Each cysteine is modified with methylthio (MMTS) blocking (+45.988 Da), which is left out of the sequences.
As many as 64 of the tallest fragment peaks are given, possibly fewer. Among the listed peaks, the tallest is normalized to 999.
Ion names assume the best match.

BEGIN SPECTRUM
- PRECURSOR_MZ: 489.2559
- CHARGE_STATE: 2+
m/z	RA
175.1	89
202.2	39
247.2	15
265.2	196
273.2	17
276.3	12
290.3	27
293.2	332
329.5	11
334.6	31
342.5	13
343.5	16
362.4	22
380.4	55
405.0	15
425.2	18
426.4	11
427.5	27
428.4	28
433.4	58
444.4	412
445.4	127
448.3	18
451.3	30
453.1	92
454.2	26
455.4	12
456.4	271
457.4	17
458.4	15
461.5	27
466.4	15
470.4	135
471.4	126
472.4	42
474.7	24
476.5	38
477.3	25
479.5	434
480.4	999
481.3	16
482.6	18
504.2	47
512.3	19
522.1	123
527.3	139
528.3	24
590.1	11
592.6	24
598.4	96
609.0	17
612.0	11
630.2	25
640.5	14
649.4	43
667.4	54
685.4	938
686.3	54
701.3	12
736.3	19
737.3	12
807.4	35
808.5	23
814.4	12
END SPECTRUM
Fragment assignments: y1 (175.1); a2 (265.2); b2 (293.2); y4 (456.4); y4 13C (457.4); p-H2O²⁺ (480.4); b5-H2O (504.2); b5 (522.1); y5 (527.3); y5 13C (528.3); y6 (598.4); y7-H2O (667.4); y7 (685.4); y7 13C (686.3)
Call: YESAAPIAR
Est. probability: 99%
PTMs: none; Mass error: -0.6 ppm; Explained intensity: 59%; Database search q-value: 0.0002; Species: Bemisia tabaci; Observed mass: 976.497 Da

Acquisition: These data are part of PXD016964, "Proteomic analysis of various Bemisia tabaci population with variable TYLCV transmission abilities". The biological material was derived from Bemisia tabaci. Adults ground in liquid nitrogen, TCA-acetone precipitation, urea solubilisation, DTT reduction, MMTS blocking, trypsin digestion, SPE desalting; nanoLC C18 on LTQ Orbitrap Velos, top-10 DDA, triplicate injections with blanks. Sample details: material: whole adult insects; medium: cotton seedlings. Digestion: trypsin. The peptides were measured on LTQ Orbitrap Velos. Fragment tolerance: 0.5 m/z.